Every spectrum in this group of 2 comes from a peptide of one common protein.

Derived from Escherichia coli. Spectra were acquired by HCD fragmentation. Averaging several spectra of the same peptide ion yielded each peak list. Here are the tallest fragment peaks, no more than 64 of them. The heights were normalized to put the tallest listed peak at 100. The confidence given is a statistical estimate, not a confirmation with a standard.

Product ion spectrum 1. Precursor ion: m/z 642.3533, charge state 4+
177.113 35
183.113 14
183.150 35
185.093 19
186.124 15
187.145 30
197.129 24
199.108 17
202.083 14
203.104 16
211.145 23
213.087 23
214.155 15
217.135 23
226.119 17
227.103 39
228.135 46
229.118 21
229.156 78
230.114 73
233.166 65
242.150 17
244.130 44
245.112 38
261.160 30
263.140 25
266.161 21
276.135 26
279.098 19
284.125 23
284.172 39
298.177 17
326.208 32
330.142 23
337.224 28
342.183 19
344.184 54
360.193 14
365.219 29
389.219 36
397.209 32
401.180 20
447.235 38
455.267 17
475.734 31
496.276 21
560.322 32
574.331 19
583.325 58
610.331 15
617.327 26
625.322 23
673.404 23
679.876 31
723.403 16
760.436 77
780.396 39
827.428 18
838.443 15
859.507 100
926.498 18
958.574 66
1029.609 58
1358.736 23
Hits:
#1 LFQIDYLTTLSNQAVVSLLYHK, probability 0.99
Labelled peaks: [(284.172, "y2"), (447.235, "y3"), (560.322, "y4"), (673.404, "y5"), (760.436, "y6"), (859.507, "y7"), (958.574, "y8"), (1029.609, "y9"), (1358.736, "y12"), (679.876, "y12^2+"), (261.160, "b2"), (389.219, "b3"), (617.327, "b5"), (780.396, "b6"), (266.161, "y2-H2O"), (233.166, "a2"), (330.142, "int. SNQ"), (401.180, "int. SNQA")]

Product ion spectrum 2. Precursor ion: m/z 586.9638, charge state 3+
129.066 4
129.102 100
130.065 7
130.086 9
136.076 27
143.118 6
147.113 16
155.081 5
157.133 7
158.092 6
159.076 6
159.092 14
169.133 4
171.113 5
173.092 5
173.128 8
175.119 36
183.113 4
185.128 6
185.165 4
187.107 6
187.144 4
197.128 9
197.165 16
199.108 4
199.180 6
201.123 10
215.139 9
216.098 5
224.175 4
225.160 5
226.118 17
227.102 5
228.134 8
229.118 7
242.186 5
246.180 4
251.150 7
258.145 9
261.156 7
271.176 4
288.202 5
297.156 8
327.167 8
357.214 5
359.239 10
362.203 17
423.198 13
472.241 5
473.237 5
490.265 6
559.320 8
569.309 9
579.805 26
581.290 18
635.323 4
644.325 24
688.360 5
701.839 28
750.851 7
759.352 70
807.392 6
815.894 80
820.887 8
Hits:
#1 KLDDEWRQEAEALR, probability 0.99
Labelled peaks: [(175.119, "y1"), (288.202, "y2"), (359.239, "y3"), (559.320, "y5"), (688.360, "y6"), (579.805, "y9^2+"), (644.325, "y10^2+"), (701.839, "y11^2+"), (759.352, "y12^2+"), (815.894, "y13^2+"), (242.186, "b2"), (357.214, "b3"), (472.241, "b4"), (158.092, "y1-NH3"), (271.176, "y2-NH3"), (635.323, "y10-H2O^2+"), (224.175, "b2-H2O"), (225.160, "b2-NH3"), (581.290, "p-NH3^3+"), (157.133, "int. AL-CO"), (185.128, "int. AL"), (201.123, "int. LD-CO"), (229.118, "int. LD"), (159.092, "immonium W")]

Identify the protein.
tRNA/tmRNA (uracil-C(5))-methyltransferase (trmA, P23003).

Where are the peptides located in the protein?
LFQIDYLTTLSNQAVVSLLYHK (105-126), KLDDEWRQEAEALR (127-140).

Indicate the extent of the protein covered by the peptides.
36 of 366 residues; coverage 10%.